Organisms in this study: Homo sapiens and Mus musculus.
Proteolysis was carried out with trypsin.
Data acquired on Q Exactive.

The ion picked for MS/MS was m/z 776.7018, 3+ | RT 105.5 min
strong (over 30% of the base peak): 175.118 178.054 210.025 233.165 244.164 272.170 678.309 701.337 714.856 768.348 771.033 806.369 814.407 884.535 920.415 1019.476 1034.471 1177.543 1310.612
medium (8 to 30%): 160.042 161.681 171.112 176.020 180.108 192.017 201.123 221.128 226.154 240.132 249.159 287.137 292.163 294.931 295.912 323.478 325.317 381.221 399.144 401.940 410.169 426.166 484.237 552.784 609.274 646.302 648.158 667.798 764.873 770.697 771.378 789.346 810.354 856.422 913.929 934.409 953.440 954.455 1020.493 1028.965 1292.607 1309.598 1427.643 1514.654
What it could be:
#1 KYFDFLSSYSAVNQGHCHPK: high, 99%
PTMs: none | Chemical formula: C106H150N28O30S | Error: +1.8 ppm | Matched intensity: 37% | Backbone bonds with an ion: 10 of 19 | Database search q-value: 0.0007 | Measured neutral mass: 2327.084 Da | Residues whose order the peaks leave open: K1-Y2, F3-L6, S8-Y9, S10-A11, G15-C17, P19-K20
Labelled peaks:
y2-H2O	226.154
y2	244.164
b2	292.163
y3	381.221
internal FDF	410.169
b11-H2O^2	646.302
y6	678.309
precursor-H2O^3	770.697
precursor-H2O^3 isotope	771.033
y7-NH3	789.346
y7	806.369
b6	814.407
b16-H2O^2	913.929
y8	920.415
y9	1019.476
y11	1177.543
b11	1309.598
b11 isotope	1310.612
y13	1427.643
y14	1514.654